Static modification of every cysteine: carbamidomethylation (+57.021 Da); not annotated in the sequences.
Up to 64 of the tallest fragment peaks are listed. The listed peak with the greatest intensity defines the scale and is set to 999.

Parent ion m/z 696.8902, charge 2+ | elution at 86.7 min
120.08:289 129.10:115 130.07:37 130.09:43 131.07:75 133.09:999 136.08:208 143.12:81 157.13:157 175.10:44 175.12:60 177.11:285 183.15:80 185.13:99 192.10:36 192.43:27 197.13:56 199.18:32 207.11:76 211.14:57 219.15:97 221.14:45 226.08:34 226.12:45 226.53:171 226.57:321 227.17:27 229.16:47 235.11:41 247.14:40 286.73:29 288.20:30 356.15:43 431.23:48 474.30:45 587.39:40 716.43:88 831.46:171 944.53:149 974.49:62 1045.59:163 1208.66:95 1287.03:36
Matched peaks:
* 175.12 = y1+ +R
* 288.20 = y2+ +L
* 474.30 = y4+ +SV
* 587.39 = y5+ +L
* 716.43 = y6+ +E
* 831.46 = y7+ +D
* 944.53 = y8+ +I
* 1045.59 = y9+ +T
* 1208.66 = y10+ +Y
* 185.13 = b2+ +AI
* 431.23 = b4-H2O+
* 157.13 = a2+
* 136.08 = Y immonium
Leading candidate: AIYTIDELSVLR
ID confidence: 99%
Modified residues: none | Matched intensity: 29% | Bond coverage: 9 of 11 | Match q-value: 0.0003 | Protein match: 4Fe-4S dicluster domain-containing protein (CBS1_09600, A0ABX5QU33) | Species: Fervidobacterium changbaicum | Measured neutral mass: 1391.766 Da | Stretches of unproven order: A1-I2, S9-V10

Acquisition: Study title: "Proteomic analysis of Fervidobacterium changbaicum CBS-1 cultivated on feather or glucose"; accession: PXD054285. The sample was taken from Fervidobacterium changbaicum. Bead-beating protein extraction, short SDS-PAGE migration, single band excision, cysteine alkylation, trypsin digestion; Exploris 480 data-dependent acquisition, label-free spectral counting. Digestion enzyme: trypsin. Instrument = Orbitrap Exploris 480.